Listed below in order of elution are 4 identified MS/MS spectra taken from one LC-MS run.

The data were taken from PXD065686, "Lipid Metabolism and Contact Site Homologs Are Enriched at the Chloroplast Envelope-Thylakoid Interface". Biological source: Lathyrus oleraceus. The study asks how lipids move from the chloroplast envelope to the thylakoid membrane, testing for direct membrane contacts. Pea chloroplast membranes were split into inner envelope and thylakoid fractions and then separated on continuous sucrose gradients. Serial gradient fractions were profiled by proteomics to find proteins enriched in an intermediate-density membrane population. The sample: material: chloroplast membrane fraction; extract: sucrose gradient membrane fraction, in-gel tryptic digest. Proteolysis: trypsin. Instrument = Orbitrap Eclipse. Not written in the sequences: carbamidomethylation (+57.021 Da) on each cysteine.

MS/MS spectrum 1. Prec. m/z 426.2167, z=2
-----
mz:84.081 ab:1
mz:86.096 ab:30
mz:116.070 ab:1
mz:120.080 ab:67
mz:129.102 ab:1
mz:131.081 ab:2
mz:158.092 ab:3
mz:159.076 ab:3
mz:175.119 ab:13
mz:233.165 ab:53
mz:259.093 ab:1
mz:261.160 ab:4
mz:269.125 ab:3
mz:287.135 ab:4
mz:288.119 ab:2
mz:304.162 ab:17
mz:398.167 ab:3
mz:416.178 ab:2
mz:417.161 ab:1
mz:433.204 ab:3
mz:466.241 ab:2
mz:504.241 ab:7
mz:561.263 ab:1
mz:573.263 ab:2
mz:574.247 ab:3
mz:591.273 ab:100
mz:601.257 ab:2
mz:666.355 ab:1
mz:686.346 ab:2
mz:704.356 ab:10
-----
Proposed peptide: FISAEER
Confidence: 99%
Peak annotations: {"175.119": "y1", "304.162": "y2", "433.204": "y3", "504.241": "y4", "591.273": "y5", "704.356": "y6", "261.160": "b2", "158.092": "y1-NH3", "287.135": "y2-NH3", "416.178": "y3-NH3", "573.263": "y5-H2O", "574.247": "y5-NH3", "686.346": "y6-H2O", "233.165": "a2", "131.081": "int SA-CO", "159.076": "int SA", "259.093": "int EE", "288.119": "int SAE", "417.161": "int SAEE", "86.096": "imm L/I", "120.080": "imm F"}

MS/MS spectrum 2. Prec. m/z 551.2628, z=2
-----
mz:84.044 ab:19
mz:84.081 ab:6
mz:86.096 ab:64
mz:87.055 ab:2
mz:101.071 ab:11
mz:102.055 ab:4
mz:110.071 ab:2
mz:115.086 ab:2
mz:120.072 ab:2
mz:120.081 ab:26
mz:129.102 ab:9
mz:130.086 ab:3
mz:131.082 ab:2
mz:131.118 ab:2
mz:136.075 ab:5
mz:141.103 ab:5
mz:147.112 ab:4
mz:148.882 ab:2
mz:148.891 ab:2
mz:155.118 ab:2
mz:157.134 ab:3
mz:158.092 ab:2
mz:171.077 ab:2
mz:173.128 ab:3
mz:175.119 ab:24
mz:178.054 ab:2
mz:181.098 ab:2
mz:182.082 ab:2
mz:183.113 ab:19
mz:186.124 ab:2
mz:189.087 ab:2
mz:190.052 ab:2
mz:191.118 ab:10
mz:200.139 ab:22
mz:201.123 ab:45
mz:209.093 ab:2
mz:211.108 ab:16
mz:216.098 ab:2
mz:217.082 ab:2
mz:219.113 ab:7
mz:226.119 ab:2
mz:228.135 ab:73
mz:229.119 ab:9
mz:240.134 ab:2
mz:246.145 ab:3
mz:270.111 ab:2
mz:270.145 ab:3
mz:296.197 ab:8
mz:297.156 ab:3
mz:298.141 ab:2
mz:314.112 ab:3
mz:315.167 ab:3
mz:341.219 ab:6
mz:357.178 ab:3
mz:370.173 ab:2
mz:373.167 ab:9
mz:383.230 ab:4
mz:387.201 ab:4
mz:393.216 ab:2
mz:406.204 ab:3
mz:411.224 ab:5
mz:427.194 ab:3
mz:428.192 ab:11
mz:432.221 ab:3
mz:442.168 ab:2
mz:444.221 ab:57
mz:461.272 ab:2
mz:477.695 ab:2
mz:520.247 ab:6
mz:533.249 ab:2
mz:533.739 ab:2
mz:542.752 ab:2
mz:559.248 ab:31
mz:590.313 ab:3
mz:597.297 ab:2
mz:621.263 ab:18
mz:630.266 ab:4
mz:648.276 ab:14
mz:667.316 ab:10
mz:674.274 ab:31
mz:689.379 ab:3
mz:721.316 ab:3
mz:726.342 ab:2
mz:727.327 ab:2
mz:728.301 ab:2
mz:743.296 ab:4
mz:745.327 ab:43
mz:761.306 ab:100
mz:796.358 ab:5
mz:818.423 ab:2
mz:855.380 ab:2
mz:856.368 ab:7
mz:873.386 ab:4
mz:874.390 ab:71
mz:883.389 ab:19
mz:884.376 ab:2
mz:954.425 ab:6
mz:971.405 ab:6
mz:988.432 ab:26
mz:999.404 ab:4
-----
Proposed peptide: INISDDGPDR
Confidence: 99%
Peak annotations: {"175.119": "y1", "387.201": "y3", "444.221": "y4", "559.248": "y5", "674.274": "y6", "761.306": "y7", "874.390": "y8", "988.432": "y9", "228.135": "b2", "341.219": "b3", "158.092": "y1-NH3", "370.173": "y3-NH3", "427.194": "y4-NH3", "743.296": "y7-H2O", "971.405": "y9-NH3", "211.108": "b2-NH3", "411.224": "b4-NH3", "200.139": "a2", "542.752": "p-NH3^2+", "173.128": "int IS-CO", "183.113": "int IS-H2O", "201.123": "int IS", "270.111": "int DGP", "297.156": "int NIS-H2O", "315.167": "int NIS", "86.096": "imm L/I", "87.055": "imm N"}
Probable co-eluting peptide: SQDKDFLEVEGKEK, 3+, precursor 551.28. Ions: y1 147.112, b2 216.098, y4 461.272, y5 590.313, y6 689.379, b6 721.316, y7 818.423

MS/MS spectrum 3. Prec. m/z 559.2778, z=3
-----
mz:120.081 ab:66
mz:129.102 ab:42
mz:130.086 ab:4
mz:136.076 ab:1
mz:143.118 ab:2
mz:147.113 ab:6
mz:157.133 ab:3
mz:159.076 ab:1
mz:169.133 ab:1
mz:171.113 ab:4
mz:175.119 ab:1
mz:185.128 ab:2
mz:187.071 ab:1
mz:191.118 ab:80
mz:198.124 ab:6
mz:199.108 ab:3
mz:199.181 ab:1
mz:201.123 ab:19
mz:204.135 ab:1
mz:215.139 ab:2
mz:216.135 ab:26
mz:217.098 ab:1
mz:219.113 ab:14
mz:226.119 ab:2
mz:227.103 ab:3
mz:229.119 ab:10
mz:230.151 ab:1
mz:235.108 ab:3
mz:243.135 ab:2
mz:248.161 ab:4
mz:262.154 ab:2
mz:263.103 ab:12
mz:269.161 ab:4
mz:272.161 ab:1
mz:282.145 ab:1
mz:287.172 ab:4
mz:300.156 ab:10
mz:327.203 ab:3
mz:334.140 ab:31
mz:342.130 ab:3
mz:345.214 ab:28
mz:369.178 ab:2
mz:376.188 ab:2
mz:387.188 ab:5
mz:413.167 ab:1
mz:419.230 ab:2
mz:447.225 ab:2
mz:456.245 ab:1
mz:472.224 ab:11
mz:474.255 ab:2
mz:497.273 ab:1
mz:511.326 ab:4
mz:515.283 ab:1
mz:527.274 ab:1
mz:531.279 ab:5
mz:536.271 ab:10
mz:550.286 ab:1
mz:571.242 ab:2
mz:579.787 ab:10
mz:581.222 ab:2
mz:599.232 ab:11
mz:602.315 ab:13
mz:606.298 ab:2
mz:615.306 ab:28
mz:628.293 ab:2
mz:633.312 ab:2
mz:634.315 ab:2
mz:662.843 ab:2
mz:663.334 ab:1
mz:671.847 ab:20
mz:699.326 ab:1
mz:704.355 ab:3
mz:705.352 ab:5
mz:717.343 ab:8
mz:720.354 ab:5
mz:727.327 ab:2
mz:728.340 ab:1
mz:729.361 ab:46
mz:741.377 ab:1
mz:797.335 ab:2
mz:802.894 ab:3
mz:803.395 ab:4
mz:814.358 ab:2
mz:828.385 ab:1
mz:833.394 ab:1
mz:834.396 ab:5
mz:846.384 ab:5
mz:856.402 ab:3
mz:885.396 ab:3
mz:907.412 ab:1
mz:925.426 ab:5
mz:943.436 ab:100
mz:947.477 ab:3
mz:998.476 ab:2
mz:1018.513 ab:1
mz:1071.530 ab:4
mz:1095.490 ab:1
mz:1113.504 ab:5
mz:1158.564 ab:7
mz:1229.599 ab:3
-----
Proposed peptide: AFDLASKPEDAGEPTK
Confidence: 99%
Peak annotations: {"147.113": "y1", "248.161": "y2", "345.214": "y3", "474.255": "y4", "531.279": "y5", "602.315": "y6", "717.343": "y7", "846.384": "y8", "943.436": "y9", "472.224": "y9^2+", "1071.530": "y10", "536.271": "y10^2+", "1158.564": "y11", "579.787": "y11^2+", "1229.599": "y12", "615.306": "y12^2+", "671.847": "y13^2+", "729.361": "y14^2+", "802.894": "y15^2+", "219.113": "b2", "334.140": "b3", "447.225": "b4", "129.102": "y1-H2O", "130.086": "y1-NH3", "230.151": "y2-H2O", "327.203": "y3-H2O", "456.245": "y4-H2O", "229.119": "y4-NH3^2+", "699.326": "y7-H2O", "925.426": "y9-H2O", "606.298": "y12-H2O^2+", "662.843": "y13-H2O^2+", "663.334": "y13-NH3^2+", "720.354": "y14-H2O^2+", "191.118": "a2", "419.230": "a4", "157.133": "int LA-CO", "159.076": "int AS", "171.113": "int PT-CO", "185.128": "int LA", "187.071": "int DA", "198.124": "int SK-H2O", "199.108": "int PT", "216.135": "int SK", "227.103": "int PE", "235.108": "int FD-CO", "263.103": "int FD", "269.161": "int ASK-H2O", "272.161": "int LAS", "287.172": "int ASK", "300.156": "int DLA", "342.130": "int PED", "376.188": "int FDL", "387.188": "int DLAS", "413.167": "int PEDA", "599.232": "int PEDAGE", "120.081": "imm F", "803.395": "y15^2+ isotope"}

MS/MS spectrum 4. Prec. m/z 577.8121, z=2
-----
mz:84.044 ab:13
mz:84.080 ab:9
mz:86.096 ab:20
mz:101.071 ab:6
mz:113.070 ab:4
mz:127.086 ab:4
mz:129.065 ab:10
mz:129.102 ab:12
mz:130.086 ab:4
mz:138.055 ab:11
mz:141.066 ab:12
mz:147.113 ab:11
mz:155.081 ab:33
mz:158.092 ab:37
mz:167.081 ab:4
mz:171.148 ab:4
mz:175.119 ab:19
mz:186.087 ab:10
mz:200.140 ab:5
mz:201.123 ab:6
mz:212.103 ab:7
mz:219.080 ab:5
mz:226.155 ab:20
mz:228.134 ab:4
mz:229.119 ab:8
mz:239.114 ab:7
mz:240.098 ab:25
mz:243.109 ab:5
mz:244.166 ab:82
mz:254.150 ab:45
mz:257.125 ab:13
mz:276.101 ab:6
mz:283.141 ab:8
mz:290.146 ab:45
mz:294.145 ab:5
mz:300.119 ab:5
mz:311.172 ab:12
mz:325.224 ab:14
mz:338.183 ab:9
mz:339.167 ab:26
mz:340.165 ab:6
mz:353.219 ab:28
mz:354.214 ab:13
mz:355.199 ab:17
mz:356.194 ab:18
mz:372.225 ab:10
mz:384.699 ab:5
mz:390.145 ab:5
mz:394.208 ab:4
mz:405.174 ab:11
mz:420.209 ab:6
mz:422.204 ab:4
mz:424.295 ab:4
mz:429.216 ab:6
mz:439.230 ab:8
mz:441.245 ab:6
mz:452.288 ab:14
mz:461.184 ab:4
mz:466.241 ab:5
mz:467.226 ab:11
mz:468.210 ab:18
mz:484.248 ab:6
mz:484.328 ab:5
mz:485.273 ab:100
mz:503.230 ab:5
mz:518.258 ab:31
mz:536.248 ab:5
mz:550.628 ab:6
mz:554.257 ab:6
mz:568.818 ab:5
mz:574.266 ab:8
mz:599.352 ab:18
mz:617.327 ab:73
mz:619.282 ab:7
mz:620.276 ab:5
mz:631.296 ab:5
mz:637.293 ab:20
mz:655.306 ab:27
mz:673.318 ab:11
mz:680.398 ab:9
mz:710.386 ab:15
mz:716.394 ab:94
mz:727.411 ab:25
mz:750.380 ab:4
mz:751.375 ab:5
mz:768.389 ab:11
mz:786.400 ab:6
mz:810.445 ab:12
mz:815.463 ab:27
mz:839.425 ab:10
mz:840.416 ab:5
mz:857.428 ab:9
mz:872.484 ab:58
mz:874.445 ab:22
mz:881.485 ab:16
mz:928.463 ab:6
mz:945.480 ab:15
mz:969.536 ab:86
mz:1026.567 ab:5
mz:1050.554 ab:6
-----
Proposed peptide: NAPGVVVIDDR
Confidence: 99%
Peak annotations: {"175.119": "y1", "290.146": "y2", "405.174": "y3", "518.258": "y4", "617.327": "y5", "716.394": "y6", "815.463": "y7", "872.484": "y8", "969.536": "y9", "485.273": "y9^2+", "186.087": "b2", "283.141": "b3", "340.165": "b4", "439.230": "b5", "422.204": "b5-NH3", "158.092": "a2", "127.086": "int PG-CO", "155.081": "int PG", "201.123": "int ID-CO", "229.119": "int ID", "254.150": "int PGV", "353.219": "int PGVV", "452.288": "int PGVVV", "86.096": "imm L/I"}
Probable co-eluting peptide: QQVESTLAM[Oxidation]QNLQPK, 3+, precursor 577.63. Ions: y1 147.113, y2 244.166, b2 257.125, b3 356.194, y3 372.225, y5 599.352, b6 673.318, y6 727.411, b7 786.400, y7 874.445, y8 945.480